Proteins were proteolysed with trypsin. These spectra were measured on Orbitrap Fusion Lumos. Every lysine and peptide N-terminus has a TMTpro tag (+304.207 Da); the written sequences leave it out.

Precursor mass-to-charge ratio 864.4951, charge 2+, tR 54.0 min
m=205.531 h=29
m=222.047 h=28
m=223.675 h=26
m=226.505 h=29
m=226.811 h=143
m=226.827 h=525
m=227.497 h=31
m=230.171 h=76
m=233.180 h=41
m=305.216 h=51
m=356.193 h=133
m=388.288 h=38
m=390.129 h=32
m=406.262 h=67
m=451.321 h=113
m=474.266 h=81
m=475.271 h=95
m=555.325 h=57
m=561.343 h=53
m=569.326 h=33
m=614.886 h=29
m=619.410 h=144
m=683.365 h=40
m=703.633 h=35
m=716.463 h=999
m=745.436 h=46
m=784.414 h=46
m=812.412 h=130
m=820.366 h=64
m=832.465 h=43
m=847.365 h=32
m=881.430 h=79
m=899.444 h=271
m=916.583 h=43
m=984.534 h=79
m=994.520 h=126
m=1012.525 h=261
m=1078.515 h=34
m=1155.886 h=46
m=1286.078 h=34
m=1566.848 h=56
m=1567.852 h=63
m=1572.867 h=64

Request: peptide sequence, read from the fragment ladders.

The precursor m/z of 864.4951 at charge 2+ translates to a neutral mass of 1726.976 Da.

y series from the C-terminal end, starting value H2O + H+ (19.018):
y1 451.321: +432.303 = K(+304.21)
y3 619.410: +168.089 = a gap that fits A + P (order open)
y4 716.463: +97.053 = P
y6 916.583: +200.120 = a gap that fits L/I + S, or T + V (order open)
Subtract the last y ion from the whole peptide (MH+): 811.40 = an unread stretch

b ions: N-terminus first, starting mass one proton (1.007):
b1 406.262: +405.255 = T with the terminal +304.21
b2 569.326: +163.064 = Y
b3 683.365: +114.039 = N
b4 812.412: +129.047 = E
b5 899.444: +87.032 = S
b6 1012.525: +113.081 = L/I

Putting the steps together: TYNESLP(168.089 Da)K. This is not a full sequence. Each L may be isoleucine.

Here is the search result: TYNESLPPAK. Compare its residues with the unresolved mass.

168.089: PA, 168.090 by calculation
Its calculated mass is 1726.975 Da, and the precursor gives 1726.976.

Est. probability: 99%
Assigned peaks: 451.321 = y1+ | 619.410 = y3+ | 716.463 = y4+ | 916.583 = y6+ | 406.262 = b1+ | 569.326 = b2+ | 683.365 = b3+ | 812.412 = b4+ | 899.444 = b5+ | 1012.525 = b6+ | 881.430 = b5-H2O+ | 994.520 = b6-H2O+ | 784.414 = a4+ | 984.534 = a6+ | 305.216 = tag ion